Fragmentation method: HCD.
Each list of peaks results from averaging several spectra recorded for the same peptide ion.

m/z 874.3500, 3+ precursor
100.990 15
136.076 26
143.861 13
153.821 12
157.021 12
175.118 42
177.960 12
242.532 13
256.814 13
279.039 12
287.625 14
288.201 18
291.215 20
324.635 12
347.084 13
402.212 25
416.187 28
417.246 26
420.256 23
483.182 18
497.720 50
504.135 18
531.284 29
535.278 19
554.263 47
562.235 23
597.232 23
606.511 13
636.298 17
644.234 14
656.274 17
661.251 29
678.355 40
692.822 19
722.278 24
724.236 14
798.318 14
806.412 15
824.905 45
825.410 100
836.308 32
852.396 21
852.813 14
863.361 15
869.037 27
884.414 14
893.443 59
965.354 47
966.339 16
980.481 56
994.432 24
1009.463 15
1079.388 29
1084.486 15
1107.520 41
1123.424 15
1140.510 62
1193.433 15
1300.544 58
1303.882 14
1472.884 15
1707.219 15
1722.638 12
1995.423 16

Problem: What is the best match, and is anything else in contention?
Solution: (+144.10)-EQC(+57.02)C(+57.02)NENNQC(+57.02)C(+57.02)SSQFNEIR (prob. 0.99)

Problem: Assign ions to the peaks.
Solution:
m/z 175.118: y1+
m/z 288.201: y2+
m/z 402.212: b2+
m/z 417.246: y3+
m/z 531.284: y4+
m/z 562.235: b3+
m/z 678.355: y5+
m/z 722.278: b4+
m/z 806.412: y6+
m/z 836.308: b5+
m/z 893.443: y7+
m/z 965.354: b6+
m/z 980.481: y8+
m/z 1079.388: b7+
m/z 1140.510: y9+
m/z 1193.433: b8+
m/z 1300.544: y10+

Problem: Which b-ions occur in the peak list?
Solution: b2, b3, b4, b5, b6, b7 and b8.

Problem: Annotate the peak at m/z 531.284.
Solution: Assignment for m/z 531.284: y4+, i.e. the last 4 residues (NEIR), charge 1+.